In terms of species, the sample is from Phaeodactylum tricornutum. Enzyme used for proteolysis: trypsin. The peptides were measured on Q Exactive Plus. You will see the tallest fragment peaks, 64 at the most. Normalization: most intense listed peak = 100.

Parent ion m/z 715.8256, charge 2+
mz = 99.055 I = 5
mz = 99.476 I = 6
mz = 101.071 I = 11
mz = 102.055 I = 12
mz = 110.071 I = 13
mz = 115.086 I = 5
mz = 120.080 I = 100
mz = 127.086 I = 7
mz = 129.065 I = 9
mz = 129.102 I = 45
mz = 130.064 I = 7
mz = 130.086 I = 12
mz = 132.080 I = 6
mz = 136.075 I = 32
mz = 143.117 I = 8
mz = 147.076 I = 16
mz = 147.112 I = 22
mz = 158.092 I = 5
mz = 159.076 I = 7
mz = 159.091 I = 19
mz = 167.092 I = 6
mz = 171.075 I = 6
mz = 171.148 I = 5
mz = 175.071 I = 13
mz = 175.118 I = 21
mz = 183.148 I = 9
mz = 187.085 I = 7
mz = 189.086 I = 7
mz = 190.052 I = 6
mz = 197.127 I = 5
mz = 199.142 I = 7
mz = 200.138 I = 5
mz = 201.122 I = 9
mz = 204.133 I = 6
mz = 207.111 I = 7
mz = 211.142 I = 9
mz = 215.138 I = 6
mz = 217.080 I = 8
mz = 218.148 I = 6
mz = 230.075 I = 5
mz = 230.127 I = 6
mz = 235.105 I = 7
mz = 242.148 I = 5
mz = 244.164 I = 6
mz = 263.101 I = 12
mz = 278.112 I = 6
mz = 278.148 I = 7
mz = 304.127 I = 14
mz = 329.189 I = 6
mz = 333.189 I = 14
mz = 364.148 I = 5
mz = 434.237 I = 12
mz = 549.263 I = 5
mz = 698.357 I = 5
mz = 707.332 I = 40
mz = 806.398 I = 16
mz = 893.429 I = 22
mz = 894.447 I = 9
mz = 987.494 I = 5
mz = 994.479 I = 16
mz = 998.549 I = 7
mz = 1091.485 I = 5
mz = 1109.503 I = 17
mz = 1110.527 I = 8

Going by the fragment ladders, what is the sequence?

With m/z 715.8256 and charge 2+, the precursor has a neutral mass of 1429.637 Da.

y series, reading in from the C-terminus, initial value water plus a proton (19.018):
y1 147.112: +128.094 = K
y2 333.189: +186.077 = W
y3 434.237: +101.048 = T
y4 549.263: +115.026 = D
y6 707.332: +158.069 = a gap consistent with A + S, or G + T
y7 806.398: +99.066 = V
y8 893.429: +87.031 = S
y9 994.479: +101.050 = T
y10 1109.503: +115.024 = D
From the final y ion to the full peptide (MH+): 321.14 = residues left unassigned

Partial sequence: {321.14}DTSV{158.069}DTWK.

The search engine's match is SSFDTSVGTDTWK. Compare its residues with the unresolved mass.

The gap of 321.14 is SSF, calculated 321.132.
The gap of 158.069 is GT, calculated 158.069.
The whole peptide comes to 1429.636 Da, against 1429.637 measured.

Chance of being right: 0.99
Identified fragments: imm. F (120.080), y1-H2O+ (129.102), y6+ (707.332), y1+ (147.112), y8+ (893.429), imm. W (159.091), y10+ (1109.503), y7+ (806.398), y9+ (994.479), a2+ (147.076), y2+ (333.189), b3-H2O+ (304.127), b2+ (175.071), y1-NH3+ (130.086), y3+ (434.237), int FD (263.101), int DT (217.080), int SF (235.105), int GT (159.076), int TS (189.086), int SF-CO (207.111), int TS-H2O (171.075), y4+ (549.263), int FDT (364.148), y10-H2O+ (1091.485)